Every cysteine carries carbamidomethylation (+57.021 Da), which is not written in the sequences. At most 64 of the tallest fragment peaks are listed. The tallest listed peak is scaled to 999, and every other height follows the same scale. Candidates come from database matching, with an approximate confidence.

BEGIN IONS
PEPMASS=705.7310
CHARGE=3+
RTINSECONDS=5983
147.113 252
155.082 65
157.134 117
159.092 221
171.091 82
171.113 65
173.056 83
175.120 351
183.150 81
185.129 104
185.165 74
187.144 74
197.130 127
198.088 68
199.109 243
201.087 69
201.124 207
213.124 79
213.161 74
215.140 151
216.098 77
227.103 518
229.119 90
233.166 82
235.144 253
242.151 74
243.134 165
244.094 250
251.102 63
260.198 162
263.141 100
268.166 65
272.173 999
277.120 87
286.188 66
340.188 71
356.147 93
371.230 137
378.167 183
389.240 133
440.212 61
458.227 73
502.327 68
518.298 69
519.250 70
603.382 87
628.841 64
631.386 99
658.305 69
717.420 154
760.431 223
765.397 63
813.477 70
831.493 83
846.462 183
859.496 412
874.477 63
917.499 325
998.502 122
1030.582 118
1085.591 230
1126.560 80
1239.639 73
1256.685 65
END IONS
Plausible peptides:
#1 KLFELEVPEIAENTIEIK - high, 99%
Modifications: none | Molecular formula: C97H159N21O31 | Calculated monoisotopic mass: 2114.1511 Da | Precursor mass error: +9.5 ppm | Share of listed intensity explained: 33% | Bonds covered: 13 of 17 | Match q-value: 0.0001 | From protein: Transcription termination/antitermination protein NusA (nusA, Q1Q1G4) | Residues: 175-192 | Neutral mass: 2114.171 Da | Residues whose order the peaks leave open: K1-E4, P8-E9
Fragment matches:
147.113  y1
260.198  y2
340.188  internal PEI
371.230  y3-H2O
389.240  y3
458.227  internal ENTI
502.327  y4
518.298  b4
519.250  internal FELE
603.382  y5
628.841  y11++
631.386  b5
717.420  y6
760.431  b6
846.462  y7
859.496  b7
917.499  y8
1030.582  y9
1085.591  b9
1239.639  y11-NH3
1256.685  y11

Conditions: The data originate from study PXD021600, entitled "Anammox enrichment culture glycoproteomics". The study covers Candidatus Kuenenia stuttgartensis and Candidatus Brocadia sapporoensis. Sample details: material: enrichment culture biomass. Digest: trypsin. Fragmentation: HCD; instrument: Q Exactive.